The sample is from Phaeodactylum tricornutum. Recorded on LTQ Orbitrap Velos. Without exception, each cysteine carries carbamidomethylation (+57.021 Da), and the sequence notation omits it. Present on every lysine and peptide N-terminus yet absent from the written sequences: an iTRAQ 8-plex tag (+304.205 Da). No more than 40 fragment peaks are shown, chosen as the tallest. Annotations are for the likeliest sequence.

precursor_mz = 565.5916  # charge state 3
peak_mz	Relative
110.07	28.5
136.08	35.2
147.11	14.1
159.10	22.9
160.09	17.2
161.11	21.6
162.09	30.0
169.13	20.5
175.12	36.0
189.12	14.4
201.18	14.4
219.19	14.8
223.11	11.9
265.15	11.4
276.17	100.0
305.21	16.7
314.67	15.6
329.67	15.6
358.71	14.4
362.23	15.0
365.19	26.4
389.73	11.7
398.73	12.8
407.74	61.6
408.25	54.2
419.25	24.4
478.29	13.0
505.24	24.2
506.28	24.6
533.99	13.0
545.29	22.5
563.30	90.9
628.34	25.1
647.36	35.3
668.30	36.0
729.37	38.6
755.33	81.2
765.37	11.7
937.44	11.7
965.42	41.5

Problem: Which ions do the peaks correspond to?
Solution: 175.12 [y1 +R]; 276.17 [y2 +T]; 505.24 [y4 +ND]; 668.30 [y5 +Y]; 755.33 [y6 +S]; 362.23 [b1 +G]; 419.25 [b2 +G]; 506.28 [b3 +S]; 563.30 [b4 +G]; 937.44 [y8-H3PO4]; 545.29 [b4-H2O]; 729.37 [b6-H3PO4]; 478.29 [a3]; 136.08 [Y immonium]; 305.21 [whole tag]

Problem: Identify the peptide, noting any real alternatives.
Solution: GGSGPS(ph)LSYNDTR - high, 98%

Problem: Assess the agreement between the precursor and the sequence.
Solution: Theoretical m/z 565.5945; mass error -5.1 ppm.

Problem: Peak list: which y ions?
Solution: y1, y2, y4, y5 and y6.

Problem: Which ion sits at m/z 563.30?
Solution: At m/z 563.30: b4, corresponding to the first 4 residues (GGSG), charge 1+.